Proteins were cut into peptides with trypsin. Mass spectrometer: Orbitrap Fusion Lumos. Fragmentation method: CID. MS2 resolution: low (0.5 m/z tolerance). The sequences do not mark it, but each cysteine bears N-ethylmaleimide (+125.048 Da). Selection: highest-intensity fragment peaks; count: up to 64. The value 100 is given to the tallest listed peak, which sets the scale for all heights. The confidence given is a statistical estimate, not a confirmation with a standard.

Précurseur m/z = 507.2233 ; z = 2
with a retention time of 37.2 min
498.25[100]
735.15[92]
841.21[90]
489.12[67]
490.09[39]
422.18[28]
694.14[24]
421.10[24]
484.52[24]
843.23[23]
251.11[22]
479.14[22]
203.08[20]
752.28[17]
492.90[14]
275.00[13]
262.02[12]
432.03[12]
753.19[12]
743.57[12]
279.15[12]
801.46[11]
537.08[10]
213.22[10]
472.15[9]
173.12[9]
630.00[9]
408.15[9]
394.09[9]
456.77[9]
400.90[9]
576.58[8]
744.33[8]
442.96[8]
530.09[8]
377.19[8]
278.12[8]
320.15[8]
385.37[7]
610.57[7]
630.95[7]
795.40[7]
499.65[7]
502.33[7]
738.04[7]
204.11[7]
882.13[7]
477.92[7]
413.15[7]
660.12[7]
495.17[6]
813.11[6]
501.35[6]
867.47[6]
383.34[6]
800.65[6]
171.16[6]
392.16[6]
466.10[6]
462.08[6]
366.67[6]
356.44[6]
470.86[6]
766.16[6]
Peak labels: 262.02 y_2 +DK; 377.19 y_3 +D; 694.14 y_5 +WM; 841.21 y_6 +F; 421.10 y_6 2+; 456.77 y_7 2+ +A; 173.12 b_2 +TA; 320.15 b_3 +F; 752.28 b_6 +WMD; 498.25 parent-H2O 2+
First choice: TAFWMDDK [0.99]
Calculated monoisotopic mass: 1012.4324 Da; Precursor error: -0.4 ppm; Matched intensity: 30%; Bond coverage: 5 of 7; Measured neutral mass: 1012.432 Da; Order taken from the database: W4-M5, D7-K8